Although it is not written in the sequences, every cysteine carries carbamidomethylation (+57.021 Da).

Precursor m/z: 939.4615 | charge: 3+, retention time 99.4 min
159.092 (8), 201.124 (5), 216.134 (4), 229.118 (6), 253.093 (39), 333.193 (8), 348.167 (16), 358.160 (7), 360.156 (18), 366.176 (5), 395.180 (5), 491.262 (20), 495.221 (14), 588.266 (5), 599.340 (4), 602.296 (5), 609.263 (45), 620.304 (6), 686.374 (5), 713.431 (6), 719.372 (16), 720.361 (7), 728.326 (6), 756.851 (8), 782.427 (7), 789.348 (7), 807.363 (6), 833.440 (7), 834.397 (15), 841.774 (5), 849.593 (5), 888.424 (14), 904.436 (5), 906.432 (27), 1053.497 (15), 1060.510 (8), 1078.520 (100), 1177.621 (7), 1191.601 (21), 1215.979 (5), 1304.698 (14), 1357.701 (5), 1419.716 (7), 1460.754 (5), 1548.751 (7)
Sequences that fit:
  HDLENPTVFSKEDLLPFDVEGTWK [0.99]
Modified residues: none | Molecular formula: C129H190N30O41 | Calculated mass: 2815.3705 Da | Matched intensity: 86% | Bond coverage: 17 of 23 | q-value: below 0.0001 | Source protein: NAD(P)H-dependent oxidoreductase 1 (KK1_027010, A0A151S8E5) | Stretches of unproven order: H1-D2, P6-T7, S10-K11, P16-F17, G21-T22, W23-K24
Matched peaks: y(2) 333.193; y(4) 491.262; y(5) 620.304; y(6) 719.372; y(7) 834.397; y(9) 1078.520; y(10) 1191.601; y(11) 1304.698; y(12) 1419.716; y(13) 1548.751; b(2) 253.093; b(3) 366.176; b(4) 495.221; b(5) 609.263; b(7) 807.363; b(8) 906.432; b(9) 1053.497; b(13)^2 756.851; y(5)-H2O 602.296; y(9)-H2O 1060.510; b(3)-H2O 348.167; b(7)-H2O 789.348; b(7)-H2O^2 395.180; b(8)-H2O 888.424; int(TV) 201.124; int(SK) 216.134; int(DL) 229.118; int(DLE) 358.160; int(PFD) 360.156; int(PFDVE) 588.266; imm W 159.092

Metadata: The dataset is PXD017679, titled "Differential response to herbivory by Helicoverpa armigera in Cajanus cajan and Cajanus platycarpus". Source species: Cajanus cajan. Sample conditions: material: leaf. Protein cleavage by trypsin. The measurements were made on Q Exactive HF.